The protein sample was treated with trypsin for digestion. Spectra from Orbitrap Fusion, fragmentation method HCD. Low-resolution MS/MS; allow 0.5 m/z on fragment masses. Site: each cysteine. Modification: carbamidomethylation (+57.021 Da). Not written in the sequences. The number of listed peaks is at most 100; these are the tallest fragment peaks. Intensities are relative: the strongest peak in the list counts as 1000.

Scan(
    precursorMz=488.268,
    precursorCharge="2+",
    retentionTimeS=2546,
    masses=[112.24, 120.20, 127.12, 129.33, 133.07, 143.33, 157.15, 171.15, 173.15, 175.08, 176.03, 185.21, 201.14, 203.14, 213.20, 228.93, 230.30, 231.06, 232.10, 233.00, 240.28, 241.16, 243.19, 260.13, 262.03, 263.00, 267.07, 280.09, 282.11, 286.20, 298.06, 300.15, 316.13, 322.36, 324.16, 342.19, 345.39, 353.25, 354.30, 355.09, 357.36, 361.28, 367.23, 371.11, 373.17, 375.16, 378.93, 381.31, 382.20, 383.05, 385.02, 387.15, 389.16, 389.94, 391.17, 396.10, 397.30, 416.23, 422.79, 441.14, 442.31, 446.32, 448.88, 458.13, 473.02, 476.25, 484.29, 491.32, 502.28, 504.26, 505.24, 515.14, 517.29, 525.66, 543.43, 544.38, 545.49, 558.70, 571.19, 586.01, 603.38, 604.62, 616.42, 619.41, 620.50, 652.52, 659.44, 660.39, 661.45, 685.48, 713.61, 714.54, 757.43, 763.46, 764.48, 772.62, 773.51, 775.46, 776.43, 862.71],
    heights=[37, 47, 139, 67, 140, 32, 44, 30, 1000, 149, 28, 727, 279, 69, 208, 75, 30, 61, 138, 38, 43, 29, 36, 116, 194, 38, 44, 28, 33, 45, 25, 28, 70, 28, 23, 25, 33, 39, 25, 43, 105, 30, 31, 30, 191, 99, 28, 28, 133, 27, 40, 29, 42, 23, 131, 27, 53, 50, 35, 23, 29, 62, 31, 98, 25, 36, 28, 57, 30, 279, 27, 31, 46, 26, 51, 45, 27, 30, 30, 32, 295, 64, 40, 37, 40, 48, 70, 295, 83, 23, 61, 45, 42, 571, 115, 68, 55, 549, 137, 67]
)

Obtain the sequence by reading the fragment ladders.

Neutral precursor mass: 974.521 Da, from m/z 488.268 at charge 2+.

Stepping through the y ions from the C-terminus, beginning from water plus a proton (19.018):
y1 175.08: +156.06 = R
y2 262.03: +86.95 = S
y3 375.16: +113.13 = L/I
y4 504.26: +129.10 = E
y5 603.38: +99.12 = V
y6 763.46: +160.08 = C(+57.02)
MH+ minus the last y ion: 212.07 = a mass that would fit D + P, or L/I + V

b ladder as read from the N-terminus, with a proton (1.007) as the base:
b2 213.20: +212.19 = a mass that would fit D + P, or L/I + V
b3 373.17: +159.97 = C(+57.02)

These steps get as far as [212.19]CVELSR, leaving the gaps open. L stands for leucine or isoleucine, which have the same mass.

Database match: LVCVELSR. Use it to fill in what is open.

LV weighs 212.152, for the gap of 212.19.
Peptide mass: 974.522 Da (calculated).

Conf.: very high, 99%
Peak identities: {"a2": 185.21, "y6": 763.46, "y5": 603.38, "y4": 504.26, "b2": 213.20, "y2": 262.03, "b3": 373.17, "y1": 175.08, "y6(2+)": 382.20, "y6 M+1": 764.48, "y3-H2O": 357.36, "y3": 375.16, "b3-H2O": 355.09, "y4 M+1": 505.24}